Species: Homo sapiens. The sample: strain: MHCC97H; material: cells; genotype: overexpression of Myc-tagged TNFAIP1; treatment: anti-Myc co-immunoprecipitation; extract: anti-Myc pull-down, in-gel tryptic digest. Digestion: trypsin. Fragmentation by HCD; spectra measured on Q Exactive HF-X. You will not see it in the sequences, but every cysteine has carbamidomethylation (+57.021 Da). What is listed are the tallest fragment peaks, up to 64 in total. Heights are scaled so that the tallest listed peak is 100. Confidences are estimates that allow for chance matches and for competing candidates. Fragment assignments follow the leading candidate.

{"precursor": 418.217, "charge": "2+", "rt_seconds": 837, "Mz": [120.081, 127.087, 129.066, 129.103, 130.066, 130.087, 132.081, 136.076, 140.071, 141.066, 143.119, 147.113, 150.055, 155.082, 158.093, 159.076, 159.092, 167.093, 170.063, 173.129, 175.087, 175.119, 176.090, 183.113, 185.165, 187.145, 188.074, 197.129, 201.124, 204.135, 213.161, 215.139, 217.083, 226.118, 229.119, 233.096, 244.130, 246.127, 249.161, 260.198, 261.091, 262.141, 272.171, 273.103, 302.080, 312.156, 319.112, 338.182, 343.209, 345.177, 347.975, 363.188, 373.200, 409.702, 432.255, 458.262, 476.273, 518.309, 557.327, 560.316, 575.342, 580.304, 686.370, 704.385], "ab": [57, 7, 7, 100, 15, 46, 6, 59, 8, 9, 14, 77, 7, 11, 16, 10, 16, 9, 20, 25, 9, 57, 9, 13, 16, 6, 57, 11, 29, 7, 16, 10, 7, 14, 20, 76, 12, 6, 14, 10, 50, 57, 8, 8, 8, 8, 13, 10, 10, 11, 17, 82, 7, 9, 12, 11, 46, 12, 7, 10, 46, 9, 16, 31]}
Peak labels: 129.103 -> y1-H2O, 363.188 -> y3, 147.113 -> y1, 233.096 -> a2, 262.141 -> y2, 261.091 -> b2, 476.273 -> y4, 575.342 -> y5, 130.087 -> y1-NH3, 704.385 -> y6, 201.124 -> int EV-CO, 229.119 -> int EV, 213.161 -> int VL, 185.165 -> int VL-CO, 686.370 -> y6-H2O, 244.130 -> y2-H2O, 345.177 -> y3-H2O, 458.262 -> y4-H2O, 197.129 -> int LT-H2O, 215.139 -> int LT, 409.702 -> parent-NH3++, 557.327 -> y5-H2O, 217.083 -> int TD, 187.145 -> int LT-CO
Possible sequences:
- MEVLTDK: 99%
Calculated mass: 834.4157 Da
Bond coverage: 6 of 6
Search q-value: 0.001
Species: Homo sapiens
Residues the ladder does not order: none